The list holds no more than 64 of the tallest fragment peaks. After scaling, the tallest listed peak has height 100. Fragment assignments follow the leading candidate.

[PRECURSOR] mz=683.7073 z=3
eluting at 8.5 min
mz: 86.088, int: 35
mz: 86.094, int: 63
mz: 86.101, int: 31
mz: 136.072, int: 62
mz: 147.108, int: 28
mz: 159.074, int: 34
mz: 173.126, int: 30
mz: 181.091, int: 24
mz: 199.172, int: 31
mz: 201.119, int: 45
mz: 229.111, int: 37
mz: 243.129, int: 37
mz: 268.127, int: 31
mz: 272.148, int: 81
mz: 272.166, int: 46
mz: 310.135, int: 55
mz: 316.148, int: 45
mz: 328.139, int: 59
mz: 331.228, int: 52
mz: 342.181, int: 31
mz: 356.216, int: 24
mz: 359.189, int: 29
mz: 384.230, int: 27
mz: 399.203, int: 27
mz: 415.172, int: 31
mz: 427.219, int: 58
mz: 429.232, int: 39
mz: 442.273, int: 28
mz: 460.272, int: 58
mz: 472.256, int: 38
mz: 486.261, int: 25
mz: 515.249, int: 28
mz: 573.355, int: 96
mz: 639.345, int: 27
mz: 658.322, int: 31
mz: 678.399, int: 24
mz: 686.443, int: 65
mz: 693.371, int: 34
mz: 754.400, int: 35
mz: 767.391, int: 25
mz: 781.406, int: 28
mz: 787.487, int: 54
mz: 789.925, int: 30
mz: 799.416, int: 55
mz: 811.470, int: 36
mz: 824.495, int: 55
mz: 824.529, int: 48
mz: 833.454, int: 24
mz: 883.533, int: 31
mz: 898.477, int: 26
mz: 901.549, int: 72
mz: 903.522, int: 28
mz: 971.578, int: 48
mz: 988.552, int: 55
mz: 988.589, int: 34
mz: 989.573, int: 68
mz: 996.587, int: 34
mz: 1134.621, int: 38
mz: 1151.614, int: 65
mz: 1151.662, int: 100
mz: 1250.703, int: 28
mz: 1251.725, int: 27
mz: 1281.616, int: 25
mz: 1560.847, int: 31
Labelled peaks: 331.228 [y3 +LAK] | 460.272 [y4 +E] | 573.355 [y5 +L] | 686.443 [y6 +L] | 787.487 [y7 +T] | 901.549 [y8 +N] | 988.552 [y9 +S] | 1151.614 [y10 +Y] | 1250.703 [y11 +V] | 159.074 [b2 +SA] | 272.166 [b3 +I] | 799.416 [b8] | 898.477 [b9 +V] | 201.119 [y2-NH3] | 442.273 [y4-H2O] | 883.533 [y8-H2O] | 486.261 [y9-NH3²⁺] | 1134.621 [y10-NH3] | 781.406 [b8-H2O] | 356.216 [internal-LLE] | 86.094 [immonium L/I] | 136.072 [immonium Y]
Peptide call: SAILSPTEVYSNTLLELAK - 99%
Elemental formula: C92H153N21O31 | Precursor error: -2.0 ppm | Explained intensity: 40% | Bond coverage: 11 of 18 | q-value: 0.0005 | Protein match: 1-deoxy-D-xylulose-5-phosphate synthase (dxs, A0AB74KKW7) | Location: 306-324 | Stretches of unproven order: S1-A2, L4-E8, L17-K19

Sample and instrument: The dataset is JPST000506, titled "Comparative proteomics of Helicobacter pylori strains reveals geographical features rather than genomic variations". The sample: organism: Helicobacter pylori. enzyme=trypsin.